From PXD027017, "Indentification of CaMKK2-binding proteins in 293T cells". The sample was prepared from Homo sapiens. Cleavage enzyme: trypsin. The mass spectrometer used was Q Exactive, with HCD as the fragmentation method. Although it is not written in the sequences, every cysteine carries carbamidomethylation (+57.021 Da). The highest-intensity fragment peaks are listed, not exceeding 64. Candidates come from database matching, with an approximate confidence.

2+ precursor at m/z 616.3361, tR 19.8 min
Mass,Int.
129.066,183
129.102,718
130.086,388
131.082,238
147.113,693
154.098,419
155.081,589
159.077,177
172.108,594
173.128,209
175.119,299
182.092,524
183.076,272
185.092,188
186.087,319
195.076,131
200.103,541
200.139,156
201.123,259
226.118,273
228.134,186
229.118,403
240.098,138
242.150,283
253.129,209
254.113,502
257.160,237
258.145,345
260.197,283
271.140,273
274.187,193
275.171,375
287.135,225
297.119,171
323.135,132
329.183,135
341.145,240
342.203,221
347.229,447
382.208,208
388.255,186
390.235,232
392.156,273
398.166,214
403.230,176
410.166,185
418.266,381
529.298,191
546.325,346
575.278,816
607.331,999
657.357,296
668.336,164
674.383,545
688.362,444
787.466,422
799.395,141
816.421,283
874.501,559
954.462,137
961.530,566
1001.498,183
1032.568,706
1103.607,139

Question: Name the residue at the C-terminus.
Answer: K, lysine.

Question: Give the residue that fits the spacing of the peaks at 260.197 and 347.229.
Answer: A residue mass of 87.032, that of serine (S), matches the observed gap of 87.032.

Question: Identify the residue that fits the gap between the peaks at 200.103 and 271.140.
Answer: The match is alanine (A): gap 71.037, residue mass 71.037.

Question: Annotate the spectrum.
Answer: y1-H2O (129.102), y1-NH3 (130.086), int(AS-CO) (131.082), y1 (147.113), int(AS) (159.077), a2 (172.108), int(SL-CO) (173.128), b2-H2O (182.092), b2-NH3 (183.076), b2 (200.103), int(SL) (201.123), int(LQ) (242.150), b3-H2O (253.129), b3-NH3 (254.113), y2 (260.197), b3 (271.140), int(QAS) (287.135), y6-NH3 2+ (329.183), b4-NH3 (341.145), y3 (347.229), y4 (418.266), y5-NH3 (529.298), y5 (546.325), p-H2O 2+ (607.331), y6-NH3 (657.357), b7-H2O (668.336), y6 (674.383), y7 (787.466), y8 (874.501), b10-H2O (954.462), y9 (961.530), y10 (1032.568), y11 (1103.607)

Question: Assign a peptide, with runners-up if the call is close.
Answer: QAASSLQQASLK
Confidence: 99%
Runners-up: none

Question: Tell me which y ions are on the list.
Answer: y1, y2, y3, y4, y5, y6, y7, y8, y9, y10 and y11.

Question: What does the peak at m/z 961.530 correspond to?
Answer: The ion y9 accounts for m/z 961.530: the last 9 residues (SSLQQASLK), charge 1+.

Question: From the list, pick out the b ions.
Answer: b2 and b3.

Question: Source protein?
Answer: Stress-70 protein, mitochondrial (HSPA9, P38646), residues 635 to 646.